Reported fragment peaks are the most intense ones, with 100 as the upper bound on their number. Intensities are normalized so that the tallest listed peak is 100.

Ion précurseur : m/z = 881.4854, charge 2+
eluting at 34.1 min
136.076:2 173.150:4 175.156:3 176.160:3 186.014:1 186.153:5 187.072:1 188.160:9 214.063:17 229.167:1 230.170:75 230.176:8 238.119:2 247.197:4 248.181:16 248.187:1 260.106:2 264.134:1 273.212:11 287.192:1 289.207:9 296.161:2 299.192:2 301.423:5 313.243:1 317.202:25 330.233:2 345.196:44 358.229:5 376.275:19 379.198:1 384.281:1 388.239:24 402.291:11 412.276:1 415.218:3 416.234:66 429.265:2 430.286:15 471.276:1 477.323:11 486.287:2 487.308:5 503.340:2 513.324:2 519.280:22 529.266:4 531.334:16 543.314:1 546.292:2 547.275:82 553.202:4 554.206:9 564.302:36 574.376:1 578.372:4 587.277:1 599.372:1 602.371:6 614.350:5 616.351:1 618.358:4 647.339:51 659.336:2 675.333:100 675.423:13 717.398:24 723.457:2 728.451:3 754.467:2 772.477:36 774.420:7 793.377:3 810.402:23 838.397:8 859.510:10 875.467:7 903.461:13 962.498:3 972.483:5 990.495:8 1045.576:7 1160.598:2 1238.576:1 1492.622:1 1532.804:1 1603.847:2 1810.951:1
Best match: [+229.1629]-SITADGESPPTTK[+229.1629]
Confidence in the match: almost certain, 99%
Modified residues: a TMT 6/10/11-plex tag on the N-terminus and a TMT 6/10/11-plex tag on K13 | Chemical formula: C70[13C]8H130N16[15N]2O27 | Matched intensity: 35% | Protein: Voltage-dependent L-type calcium channel subunit alpha-1C (Cacna1c, Q01815) | Protein positions: 808-820 | Taxon: Mus musculus | Observed mass: 1760.956 Da | Order not fixed by the main ion series: none
Peak labels: 230.17 = cleaved tag, 289.21 = a1, 296.16 = internal-PPT, 317.20 = b1, 376.28 = y1, 402.29 = a2, 412.28 = b2-H2O, 430.29 = b2, 477.32 = y2, 503.34 = a3, 513.32 = b3-H2O, 531.33 = b3, 574.38 = a4, 578.37 = y3, 602.37 = b4, 675.42 = y4, 717.40 = b5, 754.47 = y5-H2O, 772.48 = y5, 774.42 = b6, 859.51 = y6, 875.47 = a7, 903.46 = b7, 962.50 = a8, 972.48 = b8-H2O, 990.50 = b8, 1045.58 = y8, 1160.60 = y9

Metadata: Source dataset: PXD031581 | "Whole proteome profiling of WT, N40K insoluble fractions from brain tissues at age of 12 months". The biological material was derived from Mus musculus. The sample: run type: fraction series; material: hippocampus; time: 12 months of age; extract: RIPA-insoluble fraction (8 M urea, 2% SDS); tmt mix: wild type and N40K transgenic; fraction: 36. enzyme=trypsin. Instrument used: Q Exactive HF. Fragmentation used: HCD.